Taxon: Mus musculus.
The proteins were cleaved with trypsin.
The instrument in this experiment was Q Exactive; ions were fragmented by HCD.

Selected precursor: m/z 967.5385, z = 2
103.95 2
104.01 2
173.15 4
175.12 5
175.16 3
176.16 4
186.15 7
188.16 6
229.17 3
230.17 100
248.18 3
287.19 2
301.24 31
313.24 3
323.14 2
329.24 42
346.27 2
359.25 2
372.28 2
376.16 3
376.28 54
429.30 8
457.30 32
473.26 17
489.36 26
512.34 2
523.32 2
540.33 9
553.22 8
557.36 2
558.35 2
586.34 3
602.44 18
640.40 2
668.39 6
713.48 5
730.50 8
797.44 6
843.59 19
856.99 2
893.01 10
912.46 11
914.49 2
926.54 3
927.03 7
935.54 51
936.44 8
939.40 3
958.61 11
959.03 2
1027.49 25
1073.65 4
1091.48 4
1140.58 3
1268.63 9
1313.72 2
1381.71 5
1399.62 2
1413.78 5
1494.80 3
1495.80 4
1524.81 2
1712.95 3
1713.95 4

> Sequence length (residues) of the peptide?
It has 12 residues.

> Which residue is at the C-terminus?
That is lysine (K).

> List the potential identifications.
1. [TMT6plex]-VQM[Oxidation]QEDDIQLLK[TMT6plex] (99%)

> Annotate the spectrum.
230.17 is whole tag, 301.24 is a1, 329.24 is b1, 359.25 is y1-NH3, 376.28 is y1, 429.30 is a2, 457.30 is b2, 489.36 is y2, 540.33 is b3-CH4SO, 602.44 is y3, 668.39 is b4-CH4SO, 713.48 is y4-NH3, 730.50 is y4, 797.44 is b5-CH4SO, 843.59 is y5, 912.46 is b6-CH4SO, 935.54 is p-CH4SO 2+, 958.61 is y6, 959.03 is p-NH3 2+, 1027.49 is b7-CH4SO, 1073.65 is y7, 1091.48 is b7, 1268.63 is b9-CH4SO, 1313.72 is y9-NH3, 1381.71 is b10-CH4SO, 1413.78 is y10-CH4SO, 1494.80 is b11-CH4SO, 1495.80 is b11-CH4SO 13C

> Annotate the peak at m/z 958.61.
Ion y6 is the peak at m/z 958.61: the last 6 residues (DIQLLK), charge 1+.